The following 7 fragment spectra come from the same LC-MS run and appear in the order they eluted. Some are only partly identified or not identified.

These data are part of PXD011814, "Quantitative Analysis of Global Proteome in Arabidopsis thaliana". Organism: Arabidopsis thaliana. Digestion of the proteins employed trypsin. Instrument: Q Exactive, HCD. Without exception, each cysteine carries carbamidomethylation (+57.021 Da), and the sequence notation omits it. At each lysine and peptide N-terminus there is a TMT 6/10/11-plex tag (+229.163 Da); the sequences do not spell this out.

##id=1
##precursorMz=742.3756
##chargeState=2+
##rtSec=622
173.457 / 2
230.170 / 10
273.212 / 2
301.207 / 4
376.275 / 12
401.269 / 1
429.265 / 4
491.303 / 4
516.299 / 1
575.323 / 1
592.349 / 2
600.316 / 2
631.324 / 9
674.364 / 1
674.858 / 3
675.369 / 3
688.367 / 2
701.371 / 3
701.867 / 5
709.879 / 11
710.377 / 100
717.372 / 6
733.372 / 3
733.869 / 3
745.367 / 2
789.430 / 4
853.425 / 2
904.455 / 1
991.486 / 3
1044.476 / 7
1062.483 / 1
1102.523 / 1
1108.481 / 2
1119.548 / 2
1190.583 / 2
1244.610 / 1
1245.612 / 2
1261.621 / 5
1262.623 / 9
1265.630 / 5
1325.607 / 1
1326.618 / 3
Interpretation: AQSDNM(ox)TDK - 99%
Theoretical neutral mass: 1482.7390 Da | Order not shown by the fragments: none
Fragment annotation: parent-CH4SO++ at 710.38, y1 at 376.28, tag ion at 230.17, b4 at 631.32, b8-CH4SO at 1044.48, a5 at 717.37, b1 at 301.21, y5-CH4SO at 789.43, y2 at 491.30, b2 at 429.27, parent-NH3++ at 733.87, y7-CH4SO at 991.49, parent-H2O++ at 733.37, a1 at 273.21, b5 at 745.37, y8-CH4SO at 1119.55, b8 at 1108.48, y3 at 592.35, y5 at 853.43, b3 at 516.30, y6-CH4SO at 904.46, a2 at 401.27, y3-NH3 at 575.32

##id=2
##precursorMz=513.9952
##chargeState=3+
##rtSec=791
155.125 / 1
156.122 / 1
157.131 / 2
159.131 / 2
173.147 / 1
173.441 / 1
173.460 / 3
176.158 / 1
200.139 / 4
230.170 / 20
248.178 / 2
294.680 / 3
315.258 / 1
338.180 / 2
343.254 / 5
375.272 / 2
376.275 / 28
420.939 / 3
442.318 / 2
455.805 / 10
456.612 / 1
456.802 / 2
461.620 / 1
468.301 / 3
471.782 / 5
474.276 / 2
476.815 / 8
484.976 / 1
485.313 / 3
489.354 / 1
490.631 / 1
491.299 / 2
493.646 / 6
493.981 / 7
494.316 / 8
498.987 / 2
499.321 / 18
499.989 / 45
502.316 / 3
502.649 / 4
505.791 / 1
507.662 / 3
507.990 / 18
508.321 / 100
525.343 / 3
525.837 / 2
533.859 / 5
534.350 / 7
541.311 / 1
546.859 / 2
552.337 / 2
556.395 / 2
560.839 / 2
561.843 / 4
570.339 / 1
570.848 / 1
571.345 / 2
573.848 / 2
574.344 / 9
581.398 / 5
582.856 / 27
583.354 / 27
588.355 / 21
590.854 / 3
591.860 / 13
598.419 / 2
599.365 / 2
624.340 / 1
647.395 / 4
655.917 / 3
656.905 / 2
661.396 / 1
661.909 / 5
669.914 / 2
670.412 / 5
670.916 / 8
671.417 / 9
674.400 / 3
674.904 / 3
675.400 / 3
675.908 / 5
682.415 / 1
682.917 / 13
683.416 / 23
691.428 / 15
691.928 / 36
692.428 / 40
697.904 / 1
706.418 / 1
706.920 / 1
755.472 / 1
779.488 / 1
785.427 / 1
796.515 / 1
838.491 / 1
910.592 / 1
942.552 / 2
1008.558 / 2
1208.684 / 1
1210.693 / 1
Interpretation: LVRPTRPDK - 99%
Theoretical neutral mass: 1538.9662 Da | Order not shown by the fragments: P4-T5
Fragment annotation: parent-NH3+++ at 508.32, y1 at 376.28, b8++ M+1 at 583.35, b8++ at 582.86, y3 at 588.36, tag ion at 230.17, parent-H2O+++ at 507.99, b8-NH3++ at 574.34, b6++ at 476.82, y6++ at 471.78, b1 at 343.25, b3-NH3 at 581.40, b6-NH3++ at 468.30, y8-NH3++ at 590.85, b7++ at 525.34, y3++ at 294.68, y2-NH3 at 474.28, y2 at 491.30, b2 at 442.32, b3 at 598.42, y8++ at 599.37, b8-H2O++ at 573.85, y6 at 942.55, b5-NH3 at 779.49, a1 at 315.26, y3-H2O at 570.34, y7-NH3++ at 541.31, b5 at 796.52

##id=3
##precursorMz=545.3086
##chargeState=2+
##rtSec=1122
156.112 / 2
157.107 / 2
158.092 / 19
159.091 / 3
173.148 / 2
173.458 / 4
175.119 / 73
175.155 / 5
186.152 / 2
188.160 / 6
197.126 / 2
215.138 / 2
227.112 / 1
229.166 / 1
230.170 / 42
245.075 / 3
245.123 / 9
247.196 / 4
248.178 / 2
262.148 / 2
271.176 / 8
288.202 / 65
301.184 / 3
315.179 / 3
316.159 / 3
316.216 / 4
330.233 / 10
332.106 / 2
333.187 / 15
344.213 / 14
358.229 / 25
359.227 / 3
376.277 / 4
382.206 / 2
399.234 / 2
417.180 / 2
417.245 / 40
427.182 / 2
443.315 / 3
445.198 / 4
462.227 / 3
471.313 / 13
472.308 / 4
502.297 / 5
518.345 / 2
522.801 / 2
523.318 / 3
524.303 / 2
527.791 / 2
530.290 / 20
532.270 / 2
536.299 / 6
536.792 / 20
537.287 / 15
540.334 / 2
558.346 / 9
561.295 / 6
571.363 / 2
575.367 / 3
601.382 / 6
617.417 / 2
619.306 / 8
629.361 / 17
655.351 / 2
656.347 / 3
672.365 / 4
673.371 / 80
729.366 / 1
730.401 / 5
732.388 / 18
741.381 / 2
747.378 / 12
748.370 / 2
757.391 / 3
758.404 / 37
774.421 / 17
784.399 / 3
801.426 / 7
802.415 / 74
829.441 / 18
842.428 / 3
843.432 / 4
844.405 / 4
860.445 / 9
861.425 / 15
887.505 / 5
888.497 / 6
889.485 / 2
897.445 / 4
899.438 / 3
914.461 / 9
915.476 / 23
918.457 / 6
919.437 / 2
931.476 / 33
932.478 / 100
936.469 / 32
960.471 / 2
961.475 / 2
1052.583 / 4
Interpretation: QLSDELR - 50%; QISDELR - 50%
Fragment annotation (best match): b4 at 673.37, b5 at 802.42, y1 at 175.12, y2 at 288.20, tag ion at 230.17, y3 at 417.25, b1 at 358.23, parent-NH3++ at 536.79, y1-NH3 at 158.09, y6 at 732.39, a5 at 774.42, b2 at 471.31, a1 at 330.23, b3 at 558.35, y2-NH3 at 271.18, y5 at 619.31, parent-H2O++ at 536.30, a2 at 443.32, b5-H2O at 784.40, b4-NH3 at 656.35, internal-DE at 245.08, y3-H2O at 399.23, y1-H2O at 157.11, internal-SDE at 332.11, y4 at 532.27, b3-H2O at 540.33

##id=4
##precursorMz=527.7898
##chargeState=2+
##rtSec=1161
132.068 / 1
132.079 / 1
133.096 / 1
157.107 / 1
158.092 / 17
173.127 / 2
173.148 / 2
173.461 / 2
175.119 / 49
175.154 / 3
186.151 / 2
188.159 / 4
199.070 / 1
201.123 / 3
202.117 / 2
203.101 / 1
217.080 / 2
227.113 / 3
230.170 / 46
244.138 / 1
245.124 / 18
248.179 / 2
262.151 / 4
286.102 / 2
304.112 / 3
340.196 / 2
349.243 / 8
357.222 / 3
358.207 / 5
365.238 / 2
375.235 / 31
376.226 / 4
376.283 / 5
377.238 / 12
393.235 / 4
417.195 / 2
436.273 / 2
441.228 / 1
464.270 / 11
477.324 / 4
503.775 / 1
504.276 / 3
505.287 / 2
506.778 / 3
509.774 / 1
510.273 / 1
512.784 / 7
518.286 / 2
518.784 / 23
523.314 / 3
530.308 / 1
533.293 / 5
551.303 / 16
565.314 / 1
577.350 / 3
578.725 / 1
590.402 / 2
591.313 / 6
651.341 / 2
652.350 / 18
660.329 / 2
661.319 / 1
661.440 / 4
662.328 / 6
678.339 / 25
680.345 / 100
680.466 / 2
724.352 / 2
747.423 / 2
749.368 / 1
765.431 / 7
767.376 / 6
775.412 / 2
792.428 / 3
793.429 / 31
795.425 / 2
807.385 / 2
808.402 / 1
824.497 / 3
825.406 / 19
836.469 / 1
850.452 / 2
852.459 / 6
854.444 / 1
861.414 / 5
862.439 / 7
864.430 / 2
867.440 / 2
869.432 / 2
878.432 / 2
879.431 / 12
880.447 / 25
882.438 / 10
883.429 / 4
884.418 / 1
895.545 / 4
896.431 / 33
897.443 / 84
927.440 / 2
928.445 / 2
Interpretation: FSSELSR - 99%
Theoretical neutral mass: 1053.5658 Da | Order not shown by the fragments: none
Fragment annotation: b4 at 680.35, y1 at 175.12, tag ion at 230.17, b5 at 793.43, y3 at 375.24, y6 at 678.34, parent-H2O++ at 518.78, y2-NH3 at 245.12, a4 at 652.35, y1-NH3 at 158.09, b3 at 551.30, b1 at 377.24, b2 at 464.27, a1 at 349.24, a5 at 765.43, y5 at 591.31, b4-H2O at 662.33, b3-H2O at 533.29, y3-NH3 at 358.21, y2 at 262.15, internal-LS at 201.12, y4 at 504.28, internal-SSE at 304.11, y3-H2O at 357.22, a2 at 436.27, y6-H2O at 660.33, b5-H2O at 775.41, internal-SE at 217.08, internal-SSE-H2O at 286.10, internal-LS-CO at 173.13, internal-SSEL at 417.20, y2-H2O at 244.14, internal-SE-H2O at 199.07, y6-NH3 at 661.32, y1-H2O at 157.11

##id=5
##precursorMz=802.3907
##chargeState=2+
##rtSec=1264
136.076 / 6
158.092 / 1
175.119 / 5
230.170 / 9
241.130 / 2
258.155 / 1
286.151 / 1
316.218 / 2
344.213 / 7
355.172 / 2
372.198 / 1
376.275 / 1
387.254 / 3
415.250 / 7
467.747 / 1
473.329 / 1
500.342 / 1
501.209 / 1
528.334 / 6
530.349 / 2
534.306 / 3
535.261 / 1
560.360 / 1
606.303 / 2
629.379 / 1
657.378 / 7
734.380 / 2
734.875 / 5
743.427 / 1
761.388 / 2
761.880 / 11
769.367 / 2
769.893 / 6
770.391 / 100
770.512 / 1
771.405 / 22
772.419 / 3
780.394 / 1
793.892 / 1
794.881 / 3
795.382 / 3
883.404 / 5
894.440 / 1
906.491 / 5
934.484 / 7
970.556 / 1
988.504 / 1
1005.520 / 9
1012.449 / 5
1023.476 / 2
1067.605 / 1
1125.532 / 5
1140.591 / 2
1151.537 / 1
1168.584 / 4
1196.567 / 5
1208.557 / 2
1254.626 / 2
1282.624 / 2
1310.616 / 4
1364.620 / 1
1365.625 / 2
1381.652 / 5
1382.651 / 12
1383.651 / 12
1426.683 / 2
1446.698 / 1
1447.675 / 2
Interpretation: NALENYAYNM(ox)R - 99%
Theoretical neutral mass: 1602.7663 Da | Order not shown by the fragments: N5-Y6
Fragment annotation: parent-CH4SO++ at 770.39, tag ion at 230.17, b7 at 1005.52, b2 at 415.25, b1 at 344.21, b6 at 934.48, b4 at 657.38, Imm-Y at 136.08, b3 at 528.33, y1 at 175.12, y10-CH4SO at 1196.57, y7-CH4SO at 883.40, y9-CH4SO at 1125.53, y8-CH4SO at 1012.45, a6 at 906.49, b8 at 1168.58, a2 at 387.25, a1 at 316.22, a8 at 1140.59, y6-CH4SO at 769.37, b9 at 1282.62, a9 at 1254.63, y5-CH4SO at 606.30, y2-CH4SO at 258.16, y1-NH3 at 158.09, y3-CH4SO at 372.20, a3 at 500.34, a4 at 629.38, y4-CH4SO at 535.26

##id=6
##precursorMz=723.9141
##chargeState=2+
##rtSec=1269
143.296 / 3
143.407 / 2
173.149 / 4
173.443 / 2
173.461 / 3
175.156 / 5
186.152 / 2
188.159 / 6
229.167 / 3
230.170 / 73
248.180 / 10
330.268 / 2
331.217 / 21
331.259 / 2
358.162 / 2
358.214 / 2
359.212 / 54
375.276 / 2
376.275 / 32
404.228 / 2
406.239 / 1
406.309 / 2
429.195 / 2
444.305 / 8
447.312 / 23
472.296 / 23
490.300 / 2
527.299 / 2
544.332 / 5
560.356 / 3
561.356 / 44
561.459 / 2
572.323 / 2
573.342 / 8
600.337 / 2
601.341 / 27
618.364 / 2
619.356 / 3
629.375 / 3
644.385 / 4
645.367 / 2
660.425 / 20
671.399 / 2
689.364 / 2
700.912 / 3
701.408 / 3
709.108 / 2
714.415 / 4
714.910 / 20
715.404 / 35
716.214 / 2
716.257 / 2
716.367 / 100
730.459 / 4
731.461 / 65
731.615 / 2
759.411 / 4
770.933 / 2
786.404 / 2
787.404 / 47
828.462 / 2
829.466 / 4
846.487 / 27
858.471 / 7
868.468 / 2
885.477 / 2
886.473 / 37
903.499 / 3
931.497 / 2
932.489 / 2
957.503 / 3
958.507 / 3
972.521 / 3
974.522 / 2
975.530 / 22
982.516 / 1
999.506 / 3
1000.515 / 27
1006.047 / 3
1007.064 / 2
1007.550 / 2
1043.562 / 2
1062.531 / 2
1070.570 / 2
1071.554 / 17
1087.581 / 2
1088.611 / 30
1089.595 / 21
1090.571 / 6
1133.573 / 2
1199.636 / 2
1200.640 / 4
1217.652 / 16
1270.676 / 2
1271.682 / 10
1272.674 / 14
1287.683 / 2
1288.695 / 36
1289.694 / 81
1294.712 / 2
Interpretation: ELEDAVNAK - 99%
Theoretical neutral mass: 1445.8132 Da | Order not shown by the fragments: none
Fragment annotation: b4 at 716.37, tag ion at 230.17, y5 at 731.46, b1 at 359.21, b5 at 787.40, y3 at 561.36, b6 at 886.47, parent-NH3++ at 715.40, y1 at 376.28, y8 at 1088.61, b3 at 601.34, b7 at 1000.52, y6 at 846.49, y2 at 447.31, b2 at 472.30, y7 at 975.53, a1 at 331.22, y4 at 660.43, parent-H2O++ at 714.91, b8 at 1071.55, a2 at 444.31, a3 at 573.34, a6 at 858.47, y3-NH3 at 544.33, a5 at 759.41, y6-NH3 at 829.47, a7 at 972.52, y7-NH3 at 958.51, a8 at 1043.56, internal-LED at 358.16, internal-LEDA at 429.20, b6-H2O at 868.47

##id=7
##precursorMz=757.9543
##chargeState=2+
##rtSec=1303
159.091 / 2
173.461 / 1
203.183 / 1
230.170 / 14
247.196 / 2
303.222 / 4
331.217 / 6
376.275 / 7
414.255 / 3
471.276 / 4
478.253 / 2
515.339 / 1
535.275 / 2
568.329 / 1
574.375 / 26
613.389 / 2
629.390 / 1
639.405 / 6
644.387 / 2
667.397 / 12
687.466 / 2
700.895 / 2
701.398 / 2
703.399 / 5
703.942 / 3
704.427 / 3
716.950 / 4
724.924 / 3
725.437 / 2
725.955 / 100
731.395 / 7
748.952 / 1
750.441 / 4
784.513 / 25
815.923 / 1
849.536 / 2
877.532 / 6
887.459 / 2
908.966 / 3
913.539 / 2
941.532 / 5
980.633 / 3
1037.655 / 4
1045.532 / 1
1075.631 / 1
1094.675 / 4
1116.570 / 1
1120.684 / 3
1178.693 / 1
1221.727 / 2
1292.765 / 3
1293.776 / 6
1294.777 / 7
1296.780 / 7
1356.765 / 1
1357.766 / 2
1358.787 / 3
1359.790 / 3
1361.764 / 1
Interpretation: TM(ox)GPVPLPTK - 99%
Theoretical neutral mass: 1513.8944 Da | Order not shown by the fragments: P4-V5, P8-T9
Fragment annotation: parent-CH4SO++ at 725.96, y3 at 574.38, y5 at 784.51, tag ion at 230.17, b5-CH4SO at 667.40, b5 at 731.40, y1 at 376.28, b7-CH4SO at 877.53, b1 at 331.22, b7 at 941.53, a5 at 703.40, y8 at 1037.66, b3-CH4SO at 471.28, a1 at 303.22, y7 at 980.63, b2-CH4SO at 414.26, b3 at 535.28, y4 at 687.47, a7 at 913.54, b2 at 478.25, parent-H2O++ at 748.95, b4-CH4SO at 568.33, b9-CH4SO at 1075.63